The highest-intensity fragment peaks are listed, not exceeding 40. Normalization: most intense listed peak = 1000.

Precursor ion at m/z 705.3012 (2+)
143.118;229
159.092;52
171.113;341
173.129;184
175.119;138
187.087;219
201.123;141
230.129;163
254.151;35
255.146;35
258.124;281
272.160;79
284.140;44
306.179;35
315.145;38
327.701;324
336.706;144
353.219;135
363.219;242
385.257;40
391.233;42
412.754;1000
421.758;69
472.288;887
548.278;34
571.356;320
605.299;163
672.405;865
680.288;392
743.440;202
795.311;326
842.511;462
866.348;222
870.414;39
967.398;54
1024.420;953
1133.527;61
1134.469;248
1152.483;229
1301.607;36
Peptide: AWQGTADGGMMER [99%]
Chemical formula: C57H88N18O20S2; Theoretical neutral mass: 1408.5864 Da; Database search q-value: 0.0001; From protein: Scaffold attachment factor B1 (Safb, D3YXK2); Position in protein: 854-866; Organism: Mus musculus; Precursor neutral mass: 1408.588 Da; Stretches of unproven order: A1-W2, G8-E12
Fragment matches: 159.092 = Imm-W, 175.119 = y1, 230.129 = a2, 258.124 = b2, 680.288 = y6, 795.311 = y7, 866.348 = y8, 967.398 = y9, 1024.420 = y10, 1134.469 = y11-H2O, 1152.483 = y11

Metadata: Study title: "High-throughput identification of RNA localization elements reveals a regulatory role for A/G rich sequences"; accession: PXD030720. The sample was prepared from Mus musculus. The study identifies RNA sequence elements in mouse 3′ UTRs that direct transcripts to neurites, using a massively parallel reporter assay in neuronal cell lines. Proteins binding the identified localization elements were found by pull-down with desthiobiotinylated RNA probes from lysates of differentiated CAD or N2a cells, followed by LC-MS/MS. Digestion enzyme: trypsin. The instrument used was Q Exactive HF. Note that fragments of known charge are reported as if singly charged.